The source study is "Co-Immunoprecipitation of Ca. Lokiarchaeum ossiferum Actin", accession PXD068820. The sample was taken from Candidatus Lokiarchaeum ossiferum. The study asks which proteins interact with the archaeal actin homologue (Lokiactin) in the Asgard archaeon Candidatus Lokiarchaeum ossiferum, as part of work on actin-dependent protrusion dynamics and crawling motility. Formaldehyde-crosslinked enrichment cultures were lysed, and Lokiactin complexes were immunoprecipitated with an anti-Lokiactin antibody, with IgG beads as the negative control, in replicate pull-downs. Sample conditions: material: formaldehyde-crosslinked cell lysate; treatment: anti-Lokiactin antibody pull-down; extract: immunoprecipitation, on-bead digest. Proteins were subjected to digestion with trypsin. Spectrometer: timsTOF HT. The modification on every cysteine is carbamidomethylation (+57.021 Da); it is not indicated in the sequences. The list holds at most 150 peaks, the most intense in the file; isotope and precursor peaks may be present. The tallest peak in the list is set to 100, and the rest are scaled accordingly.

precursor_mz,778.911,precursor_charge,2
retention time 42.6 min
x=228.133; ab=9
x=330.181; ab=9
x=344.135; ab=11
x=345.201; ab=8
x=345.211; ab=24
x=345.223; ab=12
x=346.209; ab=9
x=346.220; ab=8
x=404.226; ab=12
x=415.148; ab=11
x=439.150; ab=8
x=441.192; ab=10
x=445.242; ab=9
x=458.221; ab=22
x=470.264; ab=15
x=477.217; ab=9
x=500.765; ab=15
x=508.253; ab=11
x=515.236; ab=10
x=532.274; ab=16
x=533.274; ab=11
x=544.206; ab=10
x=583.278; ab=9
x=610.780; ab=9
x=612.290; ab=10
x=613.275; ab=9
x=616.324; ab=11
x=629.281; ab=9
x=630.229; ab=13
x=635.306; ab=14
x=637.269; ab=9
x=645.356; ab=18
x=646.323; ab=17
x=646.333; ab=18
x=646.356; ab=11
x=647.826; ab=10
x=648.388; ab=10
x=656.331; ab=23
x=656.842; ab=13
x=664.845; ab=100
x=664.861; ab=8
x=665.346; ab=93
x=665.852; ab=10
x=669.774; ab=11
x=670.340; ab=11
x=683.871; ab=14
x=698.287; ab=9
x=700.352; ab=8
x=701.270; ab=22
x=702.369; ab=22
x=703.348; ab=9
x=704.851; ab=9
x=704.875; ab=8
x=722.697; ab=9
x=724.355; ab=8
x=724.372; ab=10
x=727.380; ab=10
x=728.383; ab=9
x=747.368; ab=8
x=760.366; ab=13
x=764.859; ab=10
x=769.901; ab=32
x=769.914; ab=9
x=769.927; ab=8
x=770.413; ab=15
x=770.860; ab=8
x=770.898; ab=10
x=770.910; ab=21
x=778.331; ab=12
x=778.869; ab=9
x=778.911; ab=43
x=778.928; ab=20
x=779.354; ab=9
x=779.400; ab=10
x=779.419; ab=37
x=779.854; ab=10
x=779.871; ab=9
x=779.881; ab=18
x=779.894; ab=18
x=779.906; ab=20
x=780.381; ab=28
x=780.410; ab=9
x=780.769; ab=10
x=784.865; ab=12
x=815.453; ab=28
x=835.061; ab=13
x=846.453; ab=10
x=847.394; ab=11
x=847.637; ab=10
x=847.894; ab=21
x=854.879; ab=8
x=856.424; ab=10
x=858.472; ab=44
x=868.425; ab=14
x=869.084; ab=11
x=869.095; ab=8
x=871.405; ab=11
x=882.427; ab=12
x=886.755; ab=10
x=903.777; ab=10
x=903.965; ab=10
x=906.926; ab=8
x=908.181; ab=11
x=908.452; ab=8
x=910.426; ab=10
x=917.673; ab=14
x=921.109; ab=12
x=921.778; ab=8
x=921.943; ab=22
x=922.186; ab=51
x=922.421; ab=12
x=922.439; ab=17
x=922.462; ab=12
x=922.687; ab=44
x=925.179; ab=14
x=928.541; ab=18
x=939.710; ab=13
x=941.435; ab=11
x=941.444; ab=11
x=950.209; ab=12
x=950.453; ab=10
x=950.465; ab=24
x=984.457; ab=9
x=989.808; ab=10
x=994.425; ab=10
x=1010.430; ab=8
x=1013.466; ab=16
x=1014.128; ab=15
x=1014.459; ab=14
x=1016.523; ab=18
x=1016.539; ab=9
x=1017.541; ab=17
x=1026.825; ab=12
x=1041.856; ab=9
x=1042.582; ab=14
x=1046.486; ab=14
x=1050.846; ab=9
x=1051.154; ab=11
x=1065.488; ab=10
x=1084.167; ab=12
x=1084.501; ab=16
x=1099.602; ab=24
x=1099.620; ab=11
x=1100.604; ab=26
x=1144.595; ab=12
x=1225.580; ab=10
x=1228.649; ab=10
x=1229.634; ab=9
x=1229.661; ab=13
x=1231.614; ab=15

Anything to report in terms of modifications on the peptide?
No modifications to list.

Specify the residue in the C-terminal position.
K = lysine.

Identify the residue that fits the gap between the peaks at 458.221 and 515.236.
The gap comes to 57.015. The residue that fits is glycine (G), residue mass 57.021.

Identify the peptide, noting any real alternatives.
LNTEGNIIEIDPTK
Estimated confidence: high, 99%
Next best: n/a

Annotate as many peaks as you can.
345.21: y(3) | 702.37: y(6) | 815.45: y(7) | 928.54: y(8) | 1042.58: y(9) | 1099.60: y(10) | 1228.65: y(11) | 228.13: b(2) | 458.22: b(4) | 515.24: b(5) | 629.28: b(6) | 656.33: y(12)-H2O++ | 656.84: y(12)-NH3++ | 441.19: b(4)-NH3 | 724.37: b(7)-H2O | 769.90: p-H2O++ | 770.41: p-NH3++ | 778.91: p++ | 770.91: p-NH3++ 13C | 1100.60: y(10) 13C | 1229.66: y(11) 13C
Likely also present: DDPSQSANVLGEAQK/2 at m/z 779.87, with 346.21: y(3) | 415.15: b(4) | 532.27: y(5) | 645.36: y(6) | 701.27: b(7) | 858.47: y(8) | 1016.54: y(10) | 1144.60: y(11)